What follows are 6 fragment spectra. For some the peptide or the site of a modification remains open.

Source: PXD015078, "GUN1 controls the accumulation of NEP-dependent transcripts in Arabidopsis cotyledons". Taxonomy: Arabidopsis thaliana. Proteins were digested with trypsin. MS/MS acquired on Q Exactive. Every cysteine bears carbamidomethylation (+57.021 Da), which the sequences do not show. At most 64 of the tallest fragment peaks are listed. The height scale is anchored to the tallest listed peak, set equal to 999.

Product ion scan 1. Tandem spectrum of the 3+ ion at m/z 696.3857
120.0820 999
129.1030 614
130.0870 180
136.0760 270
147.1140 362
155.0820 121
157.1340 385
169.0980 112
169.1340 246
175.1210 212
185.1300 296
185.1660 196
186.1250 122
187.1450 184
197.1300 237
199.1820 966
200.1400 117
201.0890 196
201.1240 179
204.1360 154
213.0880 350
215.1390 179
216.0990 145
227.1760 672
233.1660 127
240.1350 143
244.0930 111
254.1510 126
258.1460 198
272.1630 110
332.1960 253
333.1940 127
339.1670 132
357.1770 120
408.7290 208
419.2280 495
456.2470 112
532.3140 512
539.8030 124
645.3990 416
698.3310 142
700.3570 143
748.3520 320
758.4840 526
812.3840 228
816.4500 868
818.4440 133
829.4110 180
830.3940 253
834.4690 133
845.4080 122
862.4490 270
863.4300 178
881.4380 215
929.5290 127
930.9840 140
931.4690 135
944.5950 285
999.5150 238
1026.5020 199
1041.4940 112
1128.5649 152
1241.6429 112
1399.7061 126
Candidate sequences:
1. ALSSLDQNPDVSVIILSGAGK with an M+3 precursor (99%)
Modifications: none | Elemental formula: C90H154N24O32 | Matched intensity: 36% | Bonds covered: 12 of 20 | Neutral mass: 2086.135 Da (M+3 peak)
Fragment matches:
120.0820 999 unassigned
129.1030 614 y1-H2O
130.0870 180 y1-NH3
136.0760 270 unassigned
147.1140 362 y1
155.0820 121 unassigned
157.1340 385 a2
169.0980 112 unassigned
169.1340 246 unassigned
175.1210 212 unassigned
185.1300 296 b2
185.1660 196 unassigned
186.1250 122 y2-H2O
187.1450 184 unassigned
197.1300 237 unassigned
199.1820 966 unassigned
200.1400 117 unassigned
201.0890 196 unassigned
201.1240 179 unassigned
204.1360 154 y2
213.0880 350 unassigned
215.1390 179 unassigned
216.0990 145 int SGA
227.1760 672 unassigned
233.1660 127 unassigned
240.1350 143 unassigned
244.0930 111 unassigned
254.1510 126 b3-H2O
258.1460 198 y3-NH3
272.1630 110 b3
332.1960 253 y4
333.1940 127 unassigned
339.1670 132 unassigned
357.1770 120 int LDQ
408.7290 208 unassigned
419.2280 495 y5
456.2470 112 unassigned
532.3140 512 y6
539.8030 124 unassigned
645.3990 416 y7
698.3310 142 unassigned
700.3570 143 unassigned
748.3520 320 unassigned
758.4840 526 y8
812.3840 228 b8-NH3
816.4500 868 unassigned
818.4440 133 unassigned
829.4110 180 b8
830.3940 253 unassigned
834.4690 133 unassigned
845.4080 122 unassigned
862.4490 270 unassigned
863.4300 178 unassigned
881.4380 215 unassigned
929.5290 127 unassigned
930.9840 140 unassigned
931.4690 135 unassigned
944.5950 285 y10
999.5150 238 unassigned
1026.5020 199 unassigned
1041.4940 112 b10
1128.5649 152 unassigned
1241.6429 112 unassigned
1399.7061 126 unassigned

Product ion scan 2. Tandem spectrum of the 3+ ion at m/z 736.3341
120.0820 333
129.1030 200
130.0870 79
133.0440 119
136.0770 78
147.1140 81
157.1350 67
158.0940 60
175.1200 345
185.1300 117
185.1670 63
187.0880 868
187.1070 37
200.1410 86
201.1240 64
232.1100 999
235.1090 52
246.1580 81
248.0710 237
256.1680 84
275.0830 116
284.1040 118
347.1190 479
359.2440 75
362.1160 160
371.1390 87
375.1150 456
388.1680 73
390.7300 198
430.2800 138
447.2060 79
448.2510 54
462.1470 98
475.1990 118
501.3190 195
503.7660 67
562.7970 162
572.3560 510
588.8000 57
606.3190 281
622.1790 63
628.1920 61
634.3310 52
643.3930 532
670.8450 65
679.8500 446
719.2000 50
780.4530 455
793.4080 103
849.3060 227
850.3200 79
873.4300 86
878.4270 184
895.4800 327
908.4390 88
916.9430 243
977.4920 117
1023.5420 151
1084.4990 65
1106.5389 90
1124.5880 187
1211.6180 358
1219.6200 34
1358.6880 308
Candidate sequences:
1. [Formyl]-WCSCNIFSTQDHAAAAIAR (80%)
2. WCS[Formyl]CNIFSTQDHAAAAIAR (5%)
Neutral mass: 2205.980 Da
Fragment matches (best match):
120.0820 333 imm(F)
129.1030 200 unassigned
130.0870 79 unassigned
133.0440 119 imm(C(cam))
136.0770 78 unassigned
147.1140 81 unassigned
157.1350 67 int AI-CO
158.0940 60 y1-NH3
175.1200 345 y1
185.1300 117 int AI
185.1670 63 unassigned
187.0880 868 a1
187.1070 37 unassigned
200.1410 86 unassigned
201.1240 64 unassigned
232.1100 999 unassigned
235.1090 52 int FS
246.1580 81 y2
248.0710 237 int CS
256.1680 84 int AAI
275.0830 116 int CN
284.1040 118 unassigned
347.1190 479 a2
359.2440 75 y3
362.1160 160 int SCN
371.1390 87 unassigned
375.1150 456 b2
388.1680 73 int CNI
390.7300 198 y8(2+)
430.2800 138 y4
447.2060 79 unassigned
448.2510 54 unassigned
462.1470 98 b3
475.1990 118 int SCNI
501.3190 195 y5
503.7660 67 unassigned
562.7970 162 y11(2+)
572.3560 510 y6
588.8000 57 unassigned
606.3190 281 y12(2+)
622.1790 63 b4
628.1920 61 unassigned
634.3310 52 unassigned
643.3930 532 y7
670.8450 65 y13-H2O(2+)
679.8500 446 y13(2+)
719.2000 50 b5-NH3
780.4530 455 y8
793.4080 103 y15(2+)
849.3060 227 b6
850.3200 79 unassigned
873.4300 86 y16(2+)
878.4270 184 unassigned
895.4800 327 y9
908.4390 88 y17-NH3(2+)
916.9430 243 y17(2+)
977.4920 117 unassigned
1023.5420 151 y10
1084.4990 65 unassigned
1106.5389 90 unassigned
1124.5880 187 y11
1211.6180 358 y12
1219.6200 34 unassigned
1358.6880 308 y13

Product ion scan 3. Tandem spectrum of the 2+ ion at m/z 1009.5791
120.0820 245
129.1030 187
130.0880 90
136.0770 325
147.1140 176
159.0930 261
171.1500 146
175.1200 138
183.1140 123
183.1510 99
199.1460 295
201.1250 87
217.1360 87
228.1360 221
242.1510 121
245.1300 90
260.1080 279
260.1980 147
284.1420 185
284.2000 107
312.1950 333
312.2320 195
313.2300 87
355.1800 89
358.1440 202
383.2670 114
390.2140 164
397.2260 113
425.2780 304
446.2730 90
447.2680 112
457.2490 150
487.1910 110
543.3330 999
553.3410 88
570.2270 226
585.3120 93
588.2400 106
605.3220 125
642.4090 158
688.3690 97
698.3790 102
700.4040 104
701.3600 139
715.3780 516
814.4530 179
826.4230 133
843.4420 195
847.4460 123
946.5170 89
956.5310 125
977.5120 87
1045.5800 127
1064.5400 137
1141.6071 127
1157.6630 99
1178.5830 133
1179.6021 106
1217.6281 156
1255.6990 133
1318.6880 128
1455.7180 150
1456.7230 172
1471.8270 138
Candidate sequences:
1. VVLAYSGGLDTSVIVPWLK with an M+1 precursor (99%)
Modifications: none | Elemental formula: C96H153N21O26 | Matched intensity: 36% | Bonds covered: 10 of 18 | Neutral mass: 2017.144 Da (M+1 peak)
Fragment matches:
120.0820 245 unassigned
129.1030 187 y1-H2O
130.0880 90 y1-NH3
136.0770 325 imm(Y)
147.1140 176 y1
159.0930 261 imm(W)
171.1500 146 a2
175.1200 138 unassigned
183.1140 123 unassigned
183.1510 99 unassigned
199.1460 295 b2
201.1250 87 unassigned
217.1360 87 unassigned
228.1360 221 int GGL
242.1510 121 unassigned
245.1300 90 unassigned
260.1080 279 unassigned
260.1980 147 y2
284.1420 185 unassigned
284.2000 107 int VLA
312.1950 333 unassigned
312.2320 195 b3
313.2300 87 unassigned
355.1800 89 unassigned
358.1440 202 unassigned
383.2670 114 b4
390.2140 164 unassigned
397.2260 113 int PWL
425.2780 304 unassigned
446.2730 90 y3
447.2680 112 unassigned
457.2490 150 unassigned
487.1910 110 unassigned
543.3330 999 y4
553.3410 88 unassigned
570.2270 226 unassigned
585.3120 93 unassigned
588.2400 106 unassigned
605.3220 125 unassigned
642.4090 158 y5
688.3690 97 unassigned
698.3790 102 unassigned
700.4040 104 unassigned
701.3600 139 unassigned
715.3780 516 unassigned
814.4530 179 unassigned
826.4230 133 unassigned
843.4420 195 unassigned
847.4460 123 unassigned
946.5170 89 unassigned
956.5310 125 unassigned
977.5120 87 unassigned
1045.5800 127 unassigned
1064.5400 137 unassigned
1141.6071 127 unassigned
1157.6630 99 y10
1178.5830 133 unassigned
1179.6021 106 unassigned
1217.6281 156 unassigned
1255.6990 133 unassigned
1318.6880 128 unassigned
1455.7180 150 unassigned
1456.7230 172 unassigned
1471.8270 138 y14

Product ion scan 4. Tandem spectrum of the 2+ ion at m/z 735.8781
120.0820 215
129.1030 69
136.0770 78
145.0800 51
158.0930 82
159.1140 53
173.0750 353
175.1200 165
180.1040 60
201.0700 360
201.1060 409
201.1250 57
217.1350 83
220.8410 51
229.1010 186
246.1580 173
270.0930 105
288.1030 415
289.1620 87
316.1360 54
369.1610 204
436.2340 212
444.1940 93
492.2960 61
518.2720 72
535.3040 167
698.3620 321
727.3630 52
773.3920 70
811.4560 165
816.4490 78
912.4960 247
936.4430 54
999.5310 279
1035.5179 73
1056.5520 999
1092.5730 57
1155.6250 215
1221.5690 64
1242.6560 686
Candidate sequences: unknown
Neutral mass: 1469.742 Da

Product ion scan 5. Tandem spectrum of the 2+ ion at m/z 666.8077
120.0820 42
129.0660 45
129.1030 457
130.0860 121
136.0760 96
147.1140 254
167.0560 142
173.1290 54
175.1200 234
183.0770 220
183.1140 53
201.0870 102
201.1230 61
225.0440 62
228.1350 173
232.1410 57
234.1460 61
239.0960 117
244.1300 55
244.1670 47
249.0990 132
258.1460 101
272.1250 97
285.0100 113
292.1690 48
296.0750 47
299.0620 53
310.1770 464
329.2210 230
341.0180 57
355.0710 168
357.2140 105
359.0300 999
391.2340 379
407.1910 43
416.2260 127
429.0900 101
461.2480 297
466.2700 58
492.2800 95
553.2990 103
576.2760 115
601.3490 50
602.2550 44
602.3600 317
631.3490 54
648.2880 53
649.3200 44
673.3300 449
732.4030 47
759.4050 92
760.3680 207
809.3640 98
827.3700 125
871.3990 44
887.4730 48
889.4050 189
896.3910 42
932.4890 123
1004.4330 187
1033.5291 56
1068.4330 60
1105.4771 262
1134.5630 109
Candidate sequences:
1. INTDESPN[Deamidated]TANR (95%)
Modifications: deamidation on N8 | Elemental formula: C52H85N17O24 | Matched intensity: 24% | Bonds covered: 8 of 11 | Neutral mass: 1331.601 Da
Fragment matches:
120.0820 42 unassigned
129.0660 45 unassigned
129.1030 457 unassigned
130.0860 121 unassigned
136.0760 96 unassigned
147.1140 254 unassigned
167.0560 142 unassigned
173.1290 54 unassigned
175.1200 234 y1
183.0770 220 unassigned
183.1140 53 unassigned
201.0870 102 unassigned
201.1230 61 unassigned
225.0440 62 unassigned
228.1350 173 b2
232.1410 57 unassigned
234.1460 61 unassigned
239.0960 117 unassigned
244.1300 55 unassigned
244.1670 47 unassigned
249.0990 132 unassigned
258.1460 101 unassigned
272.1250 97 unassigned
285.0100 113 unassigned
292.1690 48 unassigned
296.0750 47 unassigned
299.0620 53 unassigned
310.1770 464 unassigned
329.2210 230 unassigned
341.0180 57 unassigned
355.0710 168 unassigned
357.2140 105 unassigned
359.0300 999 unassigned
391.2340 379 unassigned
407.1910 43 unassigned
416.2260 127 unassigned
429.0900 101 unassigned
461.2480 297 y4
466.2700 58 unassigned
492.2800 95 unassigned
553.2990 103 unassigned
576.2760 115 y5
601.3490 50 unassigned
602.2550 44 unassigned
602.3600 317 unassigned
631.3490 54 unassigned
648.2880 53 unassigned
649.3200 44 unassigned
673.3300 449 y6
732.4030 47 unassigned
759.4050 92 unassigned
760.3680 207 y7
809.3640 98 unassigned
827.3700 125 unassigned
871.3990 44 y8-H2O
887.4730 48 unassigned
889.4050 189 y8
896.3910 42 unassigned
932.4890 123 unassigned
1004.4330 187 y9
1033.5291 56 unassigned
1068.4330 60 unassigned
1105.4771 262 y10
1134.5630 109 unassigned

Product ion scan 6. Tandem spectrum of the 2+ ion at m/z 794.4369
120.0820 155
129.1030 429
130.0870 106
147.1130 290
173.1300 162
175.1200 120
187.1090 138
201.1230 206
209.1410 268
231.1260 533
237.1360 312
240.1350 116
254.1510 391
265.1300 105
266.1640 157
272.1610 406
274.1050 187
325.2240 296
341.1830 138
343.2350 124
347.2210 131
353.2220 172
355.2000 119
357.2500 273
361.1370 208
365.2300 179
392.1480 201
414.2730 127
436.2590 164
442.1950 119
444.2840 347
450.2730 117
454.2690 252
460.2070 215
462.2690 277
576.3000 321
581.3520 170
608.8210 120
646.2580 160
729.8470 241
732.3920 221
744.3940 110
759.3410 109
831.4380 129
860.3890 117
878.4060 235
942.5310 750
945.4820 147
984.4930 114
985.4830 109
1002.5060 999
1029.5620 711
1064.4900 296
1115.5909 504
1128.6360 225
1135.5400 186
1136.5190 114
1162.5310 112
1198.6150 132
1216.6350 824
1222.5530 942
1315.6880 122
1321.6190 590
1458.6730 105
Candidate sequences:
1. LGTVTLGNSYHSPLK with an M+1 precursor (99%)
Modifications: none | Elemental formula: C71H115N19O22 | Matched intensity: 35% | Bonds covered: 9 of 14 | Neutral mass: 1586.859 Da (M+1 peak)
Fragment matches:
120.0820 155 unassigned
129.1030 429 y1-H2O
130.0870 106 y1-NH3
147.1130 290 y1
173.1300 162 unassigned
175.1200 120 unassigned
187.1090 138 unassigned
201.1230 206 unassigned
209.1410 268 unassigned
231.1260 533 unassigned
237.1360 312 unassigned
240.1350 116 unassigned
254.1510 391 b3-H2O
265.1300 105 unassigned
266.1640 157 unassigned
272.1610 406 b3
274.1050 187 unassigned
325.2240 296 unassigned
341.1830 138 unassigned
343.2350 124 unassigned
347.2210 131 unassigned
353.2220 172 b4-H2O
355.2000 119 unassigned
357.2500 273 y3
361.1370 208 unassigned
365.2300 179 unassigned
392.1480 201 unassigned
414.2730 127 unassigned
436.2590 164 unassigned
442.1950 119 unassigned
444.2840 347 y4
450.2730 117 unassigned
454.2690 252 b5-H2O
460.2070 215 unassigned
462.2690 277 unassigned
576.3000 321 unassigned
581.3520 170 unassigned
608.8210 120 y11(2+)
646.2580 160 unassigned
729.8470 241 unassigned
732.3920 221 unassigned
744.3940 110 unassigned
759.3410 109 unassigned
831.4380 129 y7
860.3890 117 unassigned
878.4060 235 unassigned
942.5310 750 unassigned
945.4820 147 y8
984.4930 114 y9-H2O
985.4830 109 y9-NH3
1002.5060 999 y9
1029.5620 711 unassigned
1064.4900 296 unassigned
1115.5909 504 y10
1128.6360 225 unassigned
1135.5400 186 unassigned
1136.5190 114 unassigned
1162.5310 112 unassigned
1198.6150 132 y11-H2O
1216.6350 824 y11
1222.5530 942 unassigned
1315.6880 122 unassigned
1321.6190 590 unassigned
1458.6730 105 unassigned